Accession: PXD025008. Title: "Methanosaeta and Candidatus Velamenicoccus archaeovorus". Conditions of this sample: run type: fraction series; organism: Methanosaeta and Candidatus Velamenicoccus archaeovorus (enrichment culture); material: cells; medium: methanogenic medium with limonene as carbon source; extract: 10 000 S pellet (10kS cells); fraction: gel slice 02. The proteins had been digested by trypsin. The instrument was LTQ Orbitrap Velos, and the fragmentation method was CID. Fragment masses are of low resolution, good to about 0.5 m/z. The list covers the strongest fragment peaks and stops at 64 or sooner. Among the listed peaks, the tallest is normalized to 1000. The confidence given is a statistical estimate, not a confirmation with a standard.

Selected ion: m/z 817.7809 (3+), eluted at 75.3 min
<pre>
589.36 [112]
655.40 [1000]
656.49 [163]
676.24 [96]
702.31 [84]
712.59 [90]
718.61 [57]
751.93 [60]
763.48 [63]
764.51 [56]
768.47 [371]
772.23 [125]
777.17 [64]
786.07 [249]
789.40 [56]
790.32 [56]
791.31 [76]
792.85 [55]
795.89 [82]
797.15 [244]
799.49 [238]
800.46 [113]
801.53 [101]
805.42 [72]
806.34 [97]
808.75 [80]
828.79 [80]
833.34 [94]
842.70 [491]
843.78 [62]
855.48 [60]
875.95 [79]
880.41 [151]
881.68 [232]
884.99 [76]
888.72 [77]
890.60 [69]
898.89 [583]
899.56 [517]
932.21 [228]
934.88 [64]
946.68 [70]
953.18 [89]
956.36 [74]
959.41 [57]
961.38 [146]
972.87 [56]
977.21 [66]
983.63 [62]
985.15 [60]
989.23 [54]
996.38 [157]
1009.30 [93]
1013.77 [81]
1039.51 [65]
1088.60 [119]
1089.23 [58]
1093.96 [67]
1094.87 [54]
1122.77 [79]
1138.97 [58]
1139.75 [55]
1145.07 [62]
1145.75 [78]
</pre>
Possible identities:
  VYVGDLKGEFISDFILPALQAR, 90%
Elemental formula: C115H179N27O32; Theoretical neutral mass: 2450.3209 Da; Bonds covered: 5 of 21; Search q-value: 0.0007
Peak assignments: 655.40 -> y6+; 656.49 -> y6+ 13C; 712.59 -> b13++; 768.47 -> y7+; 786.07 -> b14++; 842.70 -> b15++; 881.68 -> y8+; 898.89 -> b16++; 961.38 -> b9+